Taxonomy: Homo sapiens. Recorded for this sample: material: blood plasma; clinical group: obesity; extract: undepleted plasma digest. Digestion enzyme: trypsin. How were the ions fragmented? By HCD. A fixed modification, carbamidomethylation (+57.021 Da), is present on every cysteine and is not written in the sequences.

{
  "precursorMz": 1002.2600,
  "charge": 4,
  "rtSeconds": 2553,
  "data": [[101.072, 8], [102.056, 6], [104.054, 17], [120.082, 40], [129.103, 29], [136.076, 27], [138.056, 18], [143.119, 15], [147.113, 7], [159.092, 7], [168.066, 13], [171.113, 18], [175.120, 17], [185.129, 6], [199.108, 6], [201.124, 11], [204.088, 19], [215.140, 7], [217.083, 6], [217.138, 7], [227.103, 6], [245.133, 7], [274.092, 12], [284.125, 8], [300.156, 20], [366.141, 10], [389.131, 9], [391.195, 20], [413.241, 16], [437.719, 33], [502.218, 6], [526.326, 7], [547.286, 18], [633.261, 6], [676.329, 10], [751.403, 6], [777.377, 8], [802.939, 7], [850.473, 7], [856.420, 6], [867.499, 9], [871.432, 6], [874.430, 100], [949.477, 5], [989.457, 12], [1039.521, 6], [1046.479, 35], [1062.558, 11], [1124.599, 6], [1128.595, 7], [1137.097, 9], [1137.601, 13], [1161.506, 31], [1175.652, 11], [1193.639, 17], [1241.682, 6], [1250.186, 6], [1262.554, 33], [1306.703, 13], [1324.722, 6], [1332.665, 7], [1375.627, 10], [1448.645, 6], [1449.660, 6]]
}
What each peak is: 175.120 y1; 391.195 y3; 547.286 y5; 676.329 y6; 777.377 y7; 874.430 y8; 437.719 y8++; 989.457 y9; 1046.479 y10; 1161.506 y11; 1262.554 y12; 171.113 b2; 300.156 b3; 413.241 b4; 526.326 b5; 867.499 b8; 1124.599 b10; 1324.722 b12; 1137.097 b21++; 1193.639 b22++; 1250.186 b23++; 856.420 y8-H2O; 751.403 b7-NH3; 850.473 b8-NH3; 1306.703 b12-H2O; 143.119 a2; 199.108 int PT; 201.124 int SL; 215.140 int LT; 217.083 int ES; 217.138 int IM-CO; 227.103 int PE; 245.133 int IM; 389.131 int TDGD; 101.072 immonium Q; 102.056 immonium E; 104.054 immonium M; 1137.601 b21++ 13C
Best candidate: GIEILNQVQESLPELSNHASILIMLTDGDPTEGVTDR at M+1
Est. probability: 85%
Runners-up: GIEILNQVQESLPELSN(+0.98)HASILIMLTDGDPTEGVTDR - 5%
Either deamidation, or the instrument picked a heavier isotope.
Monoisotopic mass: 4004.0048 Da | Explained intensity: 66% | Precursor neutral mass: 4005.011 Da (M+1 peak) | Order taken from the database: G1-I2, N6-V8, Q9-E10, S11-L12, P13-I21, M24-L25, G33-V34, T35-D36